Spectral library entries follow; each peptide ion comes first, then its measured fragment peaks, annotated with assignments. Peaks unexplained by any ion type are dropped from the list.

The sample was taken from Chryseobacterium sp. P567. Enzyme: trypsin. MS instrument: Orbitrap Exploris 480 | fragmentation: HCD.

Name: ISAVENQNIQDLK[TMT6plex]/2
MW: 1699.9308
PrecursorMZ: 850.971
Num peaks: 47
143.1176 20 int AV-CO
159.0764 8 int SA
171.1128 10 int AV
173.1284 7 a_2
183.1126 38 b_2-H2O
200.1394 6 int NI-CO
201.1230 16 b_2
226.0822 13 int EN-H2O
228.1347 5 int NI
229.1179 16 int VE
230.1699 59 intact tag
240.1349 4 int SAV-H2O
243.1084 21 int NQ
244.0925 9 int EN
254.1497 86 b_3-H2O
258.1450 14 int SAV
272.1602 31 b_3
300.1555 5 int AVE
343.1619 5 int VEN
343.2336 20 a_4
354.1405 8 int ENQ-H2O
357.1517 7 int NQN
371.2285 8 b_4
372.1513 6 int ENQ
376.2755 84 y_1
387.1871 15 int SAVE
470.2320 4 int NQNI
489.3594 98 y_2
586.3760 4 y_3-H2O
597.2891 4 b_6-NH3
604.3860 59 y_3
714.4360 11 y_4-H2O
715.4207 22 y_4-NH3
732.4444 100 y_4
839.3922 5 b_8-NH3
840.3885 5 b_8-NH3 iso1
845.5258 39 y_5
846.5298 40 y_5 iso1
942.5415 8 y_6-NH3
959.5702 46 y_6
960.5731 54 y_6 iso1
1070.6056 11 y_7-NH3
1071.6080 12 y_7-NH3 iso1
1087.6284 10 y_7
1184.6466 5 y_8-NH3
1201.6724 22 y_8
1330.7208 11 y_9
Confidence: 0.99